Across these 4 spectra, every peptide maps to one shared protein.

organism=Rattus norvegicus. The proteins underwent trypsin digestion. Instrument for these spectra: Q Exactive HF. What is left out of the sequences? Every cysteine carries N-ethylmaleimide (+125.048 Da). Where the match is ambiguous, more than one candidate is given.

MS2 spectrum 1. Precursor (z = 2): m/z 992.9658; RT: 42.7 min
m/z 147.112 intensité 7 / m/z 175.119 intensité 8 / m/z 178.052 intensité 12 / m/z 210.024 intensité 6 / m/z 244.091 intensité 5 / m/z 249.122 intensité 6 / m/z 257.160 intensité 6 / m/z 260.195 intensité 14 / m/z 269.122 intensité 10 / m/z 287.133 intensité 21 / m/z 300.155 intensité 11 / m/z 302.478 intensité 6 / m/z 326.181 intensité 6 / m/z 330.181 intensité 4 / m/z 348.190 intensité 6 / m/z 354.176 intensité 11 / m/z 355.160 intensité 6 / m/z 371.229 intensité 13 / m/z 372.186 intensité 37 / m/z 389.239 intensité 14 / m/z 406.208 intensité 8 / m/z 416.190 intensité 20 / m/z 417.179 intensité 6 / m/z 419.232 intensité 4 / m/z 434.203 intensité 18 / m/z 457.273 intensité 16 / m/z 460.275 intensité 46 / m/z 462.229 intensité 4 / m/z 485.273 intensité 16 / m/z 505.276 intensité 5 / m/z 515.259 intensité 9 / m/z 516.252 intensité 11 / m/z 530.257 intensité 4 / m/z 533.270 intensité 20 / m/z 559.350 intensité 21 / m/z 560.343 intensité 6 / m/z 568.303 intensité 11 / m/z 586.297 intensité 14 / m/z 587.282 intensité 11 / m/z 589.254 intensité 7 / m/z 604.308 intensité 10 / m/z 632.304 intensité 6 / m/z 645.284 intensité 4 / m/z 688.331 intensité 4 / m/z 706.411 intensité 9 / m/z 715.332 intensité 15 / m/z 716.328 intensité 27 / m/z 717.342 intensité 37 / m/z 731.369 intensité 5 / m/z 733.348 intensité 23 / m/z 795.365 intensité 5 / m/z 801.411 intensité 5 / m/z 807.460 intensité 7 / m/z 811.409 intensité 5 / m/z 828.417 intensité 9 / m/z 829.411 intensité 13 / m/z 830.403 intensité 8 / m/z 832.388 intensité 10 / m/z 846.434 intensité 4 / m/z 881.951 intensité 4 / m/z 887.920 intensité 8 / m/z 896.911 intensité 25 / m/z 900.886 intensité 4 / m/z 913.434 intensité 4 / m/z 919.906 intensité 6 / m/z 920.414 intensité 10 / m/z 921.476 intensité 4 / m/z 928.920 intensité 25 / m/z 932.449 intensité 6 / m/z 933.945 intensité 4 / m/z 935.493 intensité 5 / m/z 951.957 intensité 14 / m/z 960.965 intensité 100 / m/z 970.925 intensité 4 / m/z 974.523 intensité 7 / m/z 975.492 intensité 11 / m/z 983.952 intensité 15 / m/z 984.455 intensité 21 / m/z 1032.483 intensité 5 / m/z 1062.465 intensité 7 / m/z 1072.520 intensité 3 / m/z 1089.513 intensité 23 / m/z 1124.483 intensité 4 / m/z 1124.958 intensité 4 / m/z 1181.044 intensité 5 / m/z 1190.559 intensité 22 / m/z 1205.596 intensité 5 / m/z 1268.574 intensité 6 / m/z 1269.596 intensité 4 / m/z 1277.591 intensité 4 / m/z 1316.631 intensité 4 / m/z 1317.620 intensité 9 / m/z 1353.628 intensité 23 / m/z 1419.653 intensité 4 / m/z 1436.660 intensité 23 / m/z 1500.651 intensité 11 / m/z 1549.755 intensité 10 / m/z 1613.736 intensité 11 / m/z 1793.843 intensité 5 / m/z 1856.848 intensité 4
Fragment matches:
147.11  y1 +K
717.34  y4 +CWR
832.39  y5 +D
1032.48  y7 +TV
1089.51  y8 +G
1190.56  y9 +T
1353.63  y10 +Y
1500.65  y11 +M(+15.99)
1613.74  y12 +I
1856.85  y15 +GAD
928.92  y15 2+
257.16  b3 +KGA
372.19  b4 +D
485.27  b5 +I
632.30  b6 +M(+15.99)
795.37  b7 +Y
1268.57  b12
919.91  b15 2+ +CWR
913.43  y6-H2O
1436.66  y11-CH4SO
896.91  y15-CH4SO 2+
920.41  y15-NH3 2+
354.18  b4-H2O
355.16  b4-NH3
568.30  b6-CH4SO
731.37  b7-CH4SO
457.27  a5
604.31  a6
960.97  prec-CH4SO 2+
983.95  prec-H2O 2+
984.46  prec-NH3 2+
244.09  GAD internal
300.16  ADI internal
Plausible peptides:
- KGADIM(+15.99)YTGTVDCWRK (very strong)

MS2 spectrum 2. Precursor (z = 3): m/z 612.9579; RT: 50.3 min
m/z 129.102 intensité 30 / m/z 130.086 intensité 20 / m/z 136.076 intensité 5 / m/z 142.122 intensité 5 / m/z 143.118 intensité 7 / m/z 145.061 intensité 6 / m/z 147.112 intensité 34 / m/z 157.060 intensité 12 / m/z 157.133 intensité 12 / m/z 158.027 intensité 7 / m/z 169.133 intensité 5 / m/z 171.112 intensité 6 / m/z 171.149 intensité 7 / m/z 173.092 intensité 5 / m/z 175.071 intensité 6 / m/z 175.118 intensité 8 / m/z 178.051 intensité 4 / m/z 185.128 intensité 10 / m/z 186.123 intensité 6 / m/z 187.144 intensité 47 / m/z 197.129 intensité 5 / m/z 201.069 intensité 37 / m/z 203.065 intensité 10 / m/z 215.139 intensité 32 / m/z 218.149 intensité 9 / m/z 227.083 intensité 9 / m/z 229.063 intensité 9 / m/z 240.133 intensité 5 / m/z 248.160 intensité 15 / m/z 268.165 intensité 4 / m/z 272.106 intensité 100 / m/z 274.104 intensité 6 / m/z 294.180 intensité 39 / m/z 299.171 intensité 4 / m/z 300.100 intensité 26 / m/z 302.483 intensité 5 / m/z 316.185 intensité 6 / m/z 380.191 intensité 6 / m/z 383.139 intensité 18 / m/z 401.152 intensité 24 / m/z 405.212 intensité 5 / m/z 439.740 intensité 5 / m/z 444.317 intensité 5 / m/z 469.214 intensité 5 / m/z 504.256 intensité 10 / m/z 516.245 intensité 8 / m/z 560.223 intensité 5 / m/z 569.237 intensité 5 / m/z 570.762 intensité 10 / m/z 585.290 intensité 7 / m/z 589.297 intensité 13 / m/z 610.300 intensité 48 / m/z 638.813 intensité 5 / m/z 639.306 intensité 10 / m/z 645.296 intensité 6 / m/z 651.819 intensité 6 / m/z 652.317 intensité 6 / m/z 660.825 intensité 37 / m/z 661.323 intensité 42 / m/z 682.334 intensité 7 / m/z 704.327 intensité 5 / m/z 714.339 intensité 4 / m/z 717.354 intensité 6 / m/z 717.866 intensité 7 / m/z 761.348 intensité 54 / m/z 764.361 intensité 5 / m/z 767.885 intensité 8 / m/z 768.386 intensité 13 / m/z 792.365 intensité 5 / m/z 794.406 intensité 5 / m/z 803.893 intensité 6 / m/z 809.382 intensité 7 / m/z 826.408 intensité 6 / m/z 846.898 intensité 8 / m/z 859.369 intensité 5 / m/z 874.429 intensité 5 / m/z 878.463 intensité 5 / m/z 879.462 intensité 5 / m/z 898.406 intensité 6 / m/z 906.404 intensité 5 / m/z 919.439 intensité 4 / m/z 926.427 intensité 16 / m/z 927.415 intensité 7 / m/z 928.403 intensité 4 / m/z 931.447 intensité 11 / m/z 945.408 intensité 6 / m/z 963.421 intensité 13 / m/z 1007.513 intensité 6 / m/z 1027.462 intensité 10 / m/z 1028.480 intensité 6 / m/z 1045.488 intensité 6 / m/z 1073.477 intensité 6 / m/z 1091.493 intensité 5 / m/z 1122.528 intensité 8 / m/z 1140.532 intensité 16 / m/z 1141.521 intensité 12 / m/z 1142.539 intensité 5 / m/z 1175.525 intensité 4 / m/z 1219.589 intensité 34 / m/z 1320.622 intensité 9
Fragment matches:
147.11  y1 +K
248.16  y2 +T
589.30  y4 +CL
704.33  y5 +D
761.35  y6 +G
874.43  y7 +L
931.45  y8 +G
1045.49  y9 +N
846.90  y14 2+
145.06  b2 +GS
516.25  b5 +SQR
645.30  b6 +E
792.37  b7 +F
906.40  b8 +N
963.42  b9 +G
129.10  y1-H2O
130.09  y1-NH3
1028.48  y9-NH3
1175.53  y10-NH3
945.41  b9-H2O
764.36  a7
Plausible peptides:
- GSSQREFNGLGDCLTK (very strong)

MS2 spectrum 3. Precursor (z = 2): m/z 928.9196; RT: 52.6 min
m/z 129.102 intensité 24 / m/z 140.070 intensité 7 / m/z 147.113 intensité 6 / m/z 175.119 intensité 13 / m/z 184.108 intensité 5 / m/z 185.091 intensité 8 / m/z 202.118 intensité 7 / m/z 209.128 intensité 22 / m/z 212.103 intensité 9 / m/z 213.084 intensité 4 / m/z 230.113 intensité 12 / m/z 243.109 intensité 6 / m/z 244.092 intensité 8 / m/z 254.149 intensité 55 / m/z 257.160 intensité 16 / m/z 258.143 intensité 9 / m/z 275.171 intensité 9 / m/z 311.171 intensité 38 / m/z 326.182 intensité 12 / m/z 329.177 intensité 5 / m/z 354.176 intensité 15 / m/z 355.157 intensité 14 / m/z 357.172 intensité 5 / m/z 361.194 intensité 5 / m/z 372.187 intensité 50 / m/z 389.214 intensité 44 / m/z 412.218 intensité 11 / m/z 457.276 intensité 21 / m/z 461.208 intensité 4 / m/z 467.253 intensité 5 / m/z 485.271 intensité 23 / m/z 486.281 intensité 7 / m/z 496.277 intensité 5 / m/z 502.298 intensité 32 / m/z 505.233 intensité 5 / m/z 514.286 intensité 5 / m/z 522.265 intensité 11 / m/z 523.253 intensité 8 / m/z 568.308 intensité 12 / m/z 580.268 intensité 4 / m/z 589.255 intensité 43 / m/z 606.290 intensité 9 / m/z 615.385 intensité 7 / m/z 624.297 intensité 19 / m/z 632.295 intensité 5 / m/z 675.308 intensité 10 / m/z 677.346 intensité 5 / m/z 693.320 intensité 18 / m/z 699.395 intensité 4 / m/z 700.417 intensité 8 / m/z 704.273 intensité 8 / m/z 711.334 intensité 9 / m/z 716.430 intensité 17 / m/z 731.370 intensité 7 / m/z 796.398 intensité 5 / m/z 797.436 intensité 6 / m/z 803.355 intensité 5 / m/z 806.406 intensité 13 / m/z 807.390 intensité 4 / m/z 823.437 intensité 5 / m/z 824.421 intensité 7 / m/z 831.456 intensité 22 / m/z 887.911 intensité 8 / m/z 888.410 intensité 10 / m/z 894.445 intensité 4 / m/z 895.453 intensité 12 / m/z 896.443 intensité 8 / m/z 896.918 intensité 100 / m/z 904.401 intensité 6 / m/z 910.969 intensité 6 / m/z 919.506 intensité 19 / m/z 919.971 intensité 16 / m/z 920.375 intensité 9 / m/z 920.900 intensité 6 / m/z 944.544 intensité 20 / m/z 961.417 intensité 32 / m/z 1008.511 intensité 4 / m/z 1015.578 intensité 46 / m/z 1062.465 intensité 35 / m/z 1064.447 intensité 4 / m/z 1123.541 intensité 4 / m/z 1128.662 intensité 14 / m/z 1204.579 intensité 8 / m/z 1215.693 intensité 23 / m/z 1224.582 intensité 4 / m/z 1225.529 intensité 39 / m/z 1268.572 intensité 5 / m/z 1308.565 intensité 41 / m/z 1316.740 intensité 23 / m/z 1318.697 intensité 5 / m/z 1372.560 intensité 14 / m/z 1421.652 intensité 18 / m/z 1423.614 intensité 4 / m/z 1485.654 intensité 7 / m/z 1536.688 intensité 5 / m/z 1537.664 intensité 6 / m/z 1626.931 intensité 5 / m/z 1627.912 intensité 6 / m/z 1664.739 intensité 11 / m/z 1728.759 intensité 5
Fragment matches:
175.12  y1 +R
361.19  y2 +W
589.26  y3 +C
704.27  y4 +D
803.36  y5 +V
904.40  y6 +T
961.42  y7 +G
1062.47  y8 +T
1225.53  y9 +Y
1372.56  y10 +M(+15.99)
1485.65  y11 +I
1728.76  y14 +GAD
257.16  b3 +KGA
372.19  b4 +D
485.27  b5 +I
632.30  b6 +M(+15.99)
1268.57  b12
1308.57  y10-CH4SO
1421.65  y11-CH4SO
1664.74  y14-CH4SO
354.18  b4-H2O
355.16  b4-NH3
467.25  b5-H2O
568.31  b6-CH4SO
731.37  b7-CH4SO
1204.58  b12-CH4SO
457.28  a5
896.92  prec-CH4SO 2+
244.09  GAD internal
258.14  GTV internal
Plausible peptides:
- KGADIM(+15.99)YTGTVDCWR (very strong)

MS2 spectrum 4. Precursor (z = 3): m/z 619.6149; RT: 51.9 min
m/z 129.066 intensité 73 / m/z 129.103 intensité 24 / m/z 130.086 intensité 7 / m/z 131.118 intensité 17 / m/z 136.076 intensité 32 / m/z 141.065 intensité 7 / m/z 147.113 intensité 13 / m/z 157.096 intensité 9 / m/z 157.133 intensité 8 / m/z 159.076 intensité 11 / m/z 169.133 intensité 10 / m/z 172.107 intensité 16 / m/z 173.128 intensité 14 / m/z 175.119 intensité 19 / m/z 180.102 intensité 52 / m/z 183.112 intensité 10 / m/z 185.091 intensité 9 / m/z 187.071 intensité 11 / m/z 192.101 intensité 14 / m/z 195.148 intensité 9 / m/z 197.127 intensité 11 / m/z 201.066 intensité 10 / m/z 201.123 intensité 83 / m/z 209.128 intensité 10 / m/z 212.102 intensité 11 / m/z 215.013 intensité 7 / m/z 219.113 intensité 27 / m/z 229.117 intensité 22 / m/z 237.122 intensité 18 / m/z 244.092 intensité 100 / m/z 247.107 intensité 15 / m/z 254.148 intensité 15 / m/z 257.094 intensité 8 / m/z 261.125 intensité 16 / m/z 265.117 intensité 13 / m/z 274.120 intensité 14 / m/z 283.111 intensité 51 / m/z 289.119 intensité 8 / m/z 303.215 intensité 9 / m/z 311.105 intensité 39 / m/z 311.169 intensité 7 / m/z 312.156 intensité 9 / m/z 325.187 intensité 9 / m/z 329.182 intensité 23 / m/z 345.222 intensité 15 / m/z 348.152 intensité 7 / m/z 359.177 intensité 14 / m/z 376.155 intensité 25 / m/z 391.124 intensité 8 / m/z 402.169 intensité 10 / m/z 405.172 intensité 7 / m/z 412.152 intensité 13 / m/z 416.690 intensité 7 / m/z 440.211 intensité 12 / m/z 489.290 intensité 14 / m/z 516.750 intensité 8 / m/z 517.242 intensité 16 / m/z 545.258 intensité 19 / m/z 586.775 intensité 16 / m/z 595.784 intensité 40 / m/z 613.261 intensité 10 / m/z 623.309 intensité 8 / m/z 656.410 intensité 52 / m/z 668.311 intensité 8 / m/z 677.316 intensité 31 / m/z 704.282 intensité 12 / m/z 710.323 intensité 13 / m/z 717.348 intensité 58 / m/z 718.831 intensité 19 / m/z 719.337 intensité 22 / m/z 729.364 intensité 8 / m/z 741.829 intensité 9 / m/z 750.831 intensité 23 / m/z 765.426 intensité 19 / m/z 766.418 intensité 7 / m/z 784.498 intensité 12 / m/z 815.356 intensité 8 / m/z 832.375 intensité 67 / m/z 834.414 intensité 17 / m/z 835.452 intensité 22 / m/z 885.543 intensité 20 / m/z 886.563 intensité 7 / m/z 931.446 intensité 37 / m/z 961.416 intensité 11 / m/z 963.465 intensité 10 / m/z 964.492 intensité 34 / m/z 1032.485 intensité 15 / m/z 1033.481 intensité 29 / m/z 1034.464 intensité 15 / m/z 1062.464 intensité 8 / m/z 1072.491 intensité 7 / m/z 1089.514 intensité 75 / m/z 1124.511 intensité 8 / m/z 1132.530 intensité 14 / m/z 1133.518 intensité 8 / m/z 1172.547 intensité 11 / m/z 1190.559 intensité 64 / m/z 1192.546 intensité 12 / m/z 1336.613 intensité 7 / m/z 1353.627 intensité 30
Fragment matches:
147.11  y1 +K
303.22  y2 +R
489.29  y3 +W
717.35  y4 +C
359.18  y4 2+
832.38  y5 +D
416.69  y5 2+
931.45  y6 +V
1032.49  y7 +T
516.75  y7 2+
1089.51  y8 +G
545.26  y8 2+
1190.56  y9 +T
595.78  y9 2+
1353.63  y10 +Y
677.32  y10 2+
750.83  y11 2+ +M(+15.99)
129.07  b2 +GA
244.09  b3 +D
129.10  y1-H2O
130.09  y1-NH3
815.36  y5-NH3
1072.49  y8-NH3
1172.55  y9-H2O
586.78  y9-H2O 2+
668.31  y10-H2O 2+
718.83  y11-CH4SO 2+
741.83  y11-H2O 2+
440.21  b5-CH4SO
141.07  TG-H2O internal
159.08  TG internal
173.13  TV-CO internal
183.11  TV-H2O internal
187.07  AD internal
201.12  TV internal
229.12  DI internal
237.12  YT-CO internal
247.11  YT-H2O internal
261.13  IM(+15.99) internal
265.12  YT internal
283.11  M(+15.99)Y-CO internal
311.11  M(+15.99)Y internal
376.16  DIM(+15.99) internal
412.15  M(+15.99)YT internal
136.08  immonium Y
719.34  y11-CH4SO 2+ iso1
Plausible peptides:
- GADIM(+15.99)YTGTVDCWRK (very strong)

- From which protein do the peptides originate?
  ADP/ATP translocase 1 (Slc25a4, Q05962).

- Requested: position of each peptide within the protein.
  GSSQREFNGLGDCLTK (148-163), KGADIMYTGTVDCWR (245-259), KGADIMYTGTVDCWRK (245-260), GADIMYTGTVDCWRK (246-260).

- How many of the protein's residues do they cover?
  A total of 32 of 298 residues (11%).